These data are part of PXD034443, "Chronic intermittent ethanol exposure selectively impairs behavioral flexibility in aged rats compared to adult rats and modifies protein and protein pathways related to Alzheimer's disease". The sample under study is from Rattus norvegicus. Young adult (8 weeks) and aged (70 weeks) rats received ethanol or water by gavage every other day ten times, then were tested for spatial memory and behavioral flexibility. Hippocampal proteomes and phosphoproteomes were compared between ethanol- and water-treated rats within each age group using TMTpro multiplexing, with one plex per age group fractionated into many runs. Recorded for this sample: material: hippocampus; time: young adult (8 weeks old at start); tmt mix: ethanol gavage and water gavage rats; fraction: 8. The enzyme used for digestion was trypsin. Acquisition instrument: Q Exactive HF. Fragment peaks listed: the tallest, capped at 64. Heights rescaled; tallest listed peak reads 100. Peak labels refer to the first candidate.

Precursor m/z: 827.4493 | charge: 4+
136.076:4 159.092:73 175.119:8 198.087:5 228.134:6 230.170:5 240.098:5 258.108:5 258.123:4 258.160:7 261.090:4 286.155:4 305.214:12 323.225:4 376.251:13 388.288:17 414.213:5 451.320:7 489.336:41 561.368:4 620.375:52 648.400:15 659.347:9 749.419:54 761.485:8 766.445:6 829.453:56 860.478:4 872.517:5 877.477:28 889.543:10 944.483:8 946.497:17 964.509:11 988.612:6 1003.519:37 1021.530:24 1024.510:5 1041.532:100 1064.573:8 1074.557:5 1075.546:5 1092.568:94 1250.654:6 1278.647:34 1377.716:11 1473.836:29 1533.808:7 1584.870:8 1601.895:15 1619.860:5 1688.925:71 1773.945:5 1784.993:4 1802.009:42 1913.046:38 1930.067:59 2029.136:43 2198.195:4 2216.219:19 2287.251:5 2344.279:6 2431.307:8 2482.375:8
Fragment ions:
159.092	immonium W
175.119	y(1)
228.134	int VQ
240.098	int EQ-H2O
258.108	int EQ
258.123	int AW
258.160	int WV-CO
261.090	int ME
286.155	int WV
305.214	intact tag
376.251	b(1)
414.213	y(3)-H2O
489.336	b(2)
561.368	int QK[+304.2071]
620.375	b(3)
648.400	int SQK[+304.2071]
659.347	y(5)
749.419	b(4)
761.485	int LSQK[+304.2071]
829.453	y(7)
877.477	b(5)
944.483	y(8)
946.497	b(6)-H2O
964.509	b(6)
1003.519	b(7)-H2O
1021.530	b(7)
1024.510	y(9)-NH3
1041.532	y(9)
1064.573	a(8)
1074.557	b(8)-H2O
1075.546	b(8)-NH3
1092.568	b(8)
1250.654	a(9)
1278.647	b(9)
1377.716	b(10)
1473.836	y(10)
1584.870	y(11)-NH3
1601.895	y(11)
1688.925	y(12)
1784.993	y(13)-NH3
1802.009	y(13)
1913.046	y(14)-NH3
1930.067	y(14)
2029.136	y(15)
2198.195	y(16)-NH3
Sequence: [+304.2071]-AIMEQSGAWVQLSQK[+304.2071]PDGINLQER
Assignment confidence: 99%
Modifications: a TMTpro tag on the N-terminus and a TMTpro tag on K15; Chemical formula: C132[13C]14H238N36[15N]4O44S; Precursor error: -0.2 ppm; Backbone bonds with an ion: 19 of 23; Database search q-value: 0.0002; Organism: Rattus norvegicus; Neutral mass: 3305.768 Da; Stretches of unproven order: G18-I19, N20-E23